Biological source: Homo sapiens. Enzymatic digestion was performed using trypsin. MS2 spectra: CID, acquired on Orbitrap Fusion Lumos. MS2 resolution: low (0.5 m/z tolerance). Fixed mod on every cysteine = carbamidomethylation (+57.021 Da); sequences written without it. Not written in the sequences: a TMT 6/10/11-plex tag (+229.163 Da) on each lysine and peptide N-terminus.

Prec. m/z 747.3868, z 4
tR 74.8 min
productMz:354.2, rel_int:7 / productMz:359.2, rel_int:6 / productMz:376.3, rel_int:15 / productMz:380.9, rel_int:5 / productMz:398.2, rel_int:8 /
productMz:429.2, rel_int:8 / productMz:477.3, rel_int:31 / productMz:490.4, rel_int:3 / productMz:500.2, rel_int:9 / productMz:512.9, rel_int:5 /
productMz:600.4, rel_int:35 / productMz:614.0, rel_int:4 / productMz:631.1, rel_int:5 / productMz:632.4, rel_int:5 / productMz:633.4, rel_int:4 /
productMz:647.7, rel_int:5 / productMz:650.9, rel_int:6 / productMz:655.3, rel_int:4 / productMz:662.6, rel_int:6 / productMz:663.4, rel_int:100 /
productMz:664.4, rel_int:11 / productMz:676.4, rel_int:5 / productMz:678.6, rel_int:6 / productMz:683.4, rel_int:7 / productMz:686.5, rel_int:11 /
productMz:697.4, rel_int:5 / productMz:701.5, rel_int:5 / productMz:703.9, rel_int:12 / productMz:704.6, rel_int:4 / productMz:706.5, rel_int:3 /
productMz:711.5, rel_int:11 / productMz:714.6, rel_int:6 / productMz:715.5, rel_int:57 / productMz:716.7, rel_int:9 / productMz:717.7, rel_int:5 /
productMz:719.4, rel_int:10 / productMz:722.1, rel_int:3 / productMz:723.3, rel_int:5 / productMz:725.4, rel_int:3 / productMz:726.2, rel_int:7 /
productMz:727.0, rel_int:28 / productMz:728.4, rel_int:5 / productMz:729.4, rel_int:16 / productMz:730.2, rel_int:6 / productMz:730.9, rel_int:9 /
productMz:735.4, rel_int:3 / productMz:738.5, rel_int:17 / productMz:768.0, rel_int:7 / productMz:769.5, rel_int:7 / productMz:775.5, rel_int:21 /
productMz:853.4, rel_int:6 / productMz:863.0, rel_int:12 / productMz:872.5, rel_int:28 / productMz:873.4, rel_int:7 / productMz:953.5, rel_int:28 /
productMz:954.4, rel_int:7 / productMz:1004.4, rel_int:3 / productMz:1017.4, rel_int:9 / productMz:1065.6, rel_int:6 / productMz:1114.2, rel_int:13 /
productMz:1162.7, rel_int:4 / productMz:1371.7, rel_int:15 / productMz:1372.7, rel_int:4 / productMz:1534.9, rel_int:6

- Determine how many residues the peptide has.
  27 amino acid residues.

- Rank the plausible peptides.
  PAPPAPPPPQNLQPESDAPQQPGSSPR
Confidence: 99%

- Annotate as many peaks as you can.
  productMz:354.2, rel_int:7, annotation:? / productMz:359.2, rel_int:6, annotation:y3 / productMz:376.3, rel_int:15, annotation:? / productMz:380.9, rel_int:5, annotation:? / productMz:398.2, rel_int:8, annotation:b2 /
productMz:429.2, rel_int:8, annotation:? / productMz:477.3, rel_int:31, annotation:y9^2+ or b3-18 / productMz:490.4, rel_int:3, annotation:? / productMz:500.2, rel_int:9, annotation:? / productMz:512.9, rel_int:5, annotation:y10^2+ /
productMz:600.4, rel_int:35, annotation:y6 / productMz:614.0, rel_int:4, annotation:y12^2+ / productMz:631.1, rel_int:5, annotation:? / productMz:632.4, rel_int:5, annotation:? / productMz:633.4, rel_int:4, annotation:? /
productMz:647.7, rel_int:5, annotation:? / productMz:650.9, rel_int:6, annotation:? / productMz:655.3, rel_int:4, annotation:? / productMz:662.6, rel_int:6, annotation:? / productMz:663.4, rel_int:100, annotation:b5 /
productMz:664.4, rel_int:11, annotation:b5 isotope / productMz:676.4, rel_int:5, annotation:? / productMz:678.6, rel_int:6, annotation:y13^2+ / productMz:683.4, rel_int:7, annotation:? / productMz:686.5, rel_int:11, annotation:? /
productMz:697.4, rel_int:5, annotation:? / productMz:701.5, rel_int:5, annotation:? / productMz:703.9, rel_int:12, annotation:b12^2+ / productMz:704.6, rel_int:4, annotation:? / productMz:706.5, rel_int:3, annotation:? /
productMz:711.5, rel_int:11, annotation:y7-17 / productMz:714.6, rel_int:6, annotation:? / productMz:715.5, rel_int:57, annotation:? / productMz:716.7, rel_int:9, annotation:? / productMz:717.7, rel_int:5, annotation:? /
productMz:719.4, rel_int:10, annotation:? / productMz:722.1, rel_int:3, annotation:? / productMz:723.3, rel_int:5, annotation:? / productMz:725.4, rel_int:3, annotation:? / productMz:726.2, rel_int:7, annotation:? /
productMz:727.0, rel_int:28, annotation:y14^2+ / productMz:728.4, rel_int:5, annotation:y7 / productMz:729.4, rel_int:16, annotation:? / productMz:730.2, rel_int:6, annotation:? / productMz:730.9, rel_int:9, annotation:? /
productMz:735.4, rel_int:3, annotation:? / productMz:738.5, rel_int:17, annotation:? / productMz:768.0, rel_int:7, annotation:b13^2+ / productMz:769.5, rel_int:7, annotation:? / productMz:775.5, rel_int:21, annotation:? /
productMz:853.4, rel_int:6, annotation:? / productMz:863.0, rel_int:12, annotation:? / productMz:872.5, rel_int:28, annotation:? / productMz:873.4, rel_int:7, annotation:? / productMz:953.5, rel_int:28, annotation:y9 /
productMz:954.4, rel_int:7, annotation:? / productMz:1004.4, rel_int:3, annotation:? / productMz:1017.4, rel_int:9, annotation:y19^2+ or b18^2+ / productMz:1065.6, rel_int:6, annotation:y20^2+ / productMz:1114.2, rel_int:13, annotation:y21^2+ /
productMz:1162.7, rel_int:4, annotation:? / productMz:1371.7, rel_int:15, annotation:? / productMz:1372.7, rel_int:4, annotation:? / productMz:1534.9, rel_int:6, annotation:b13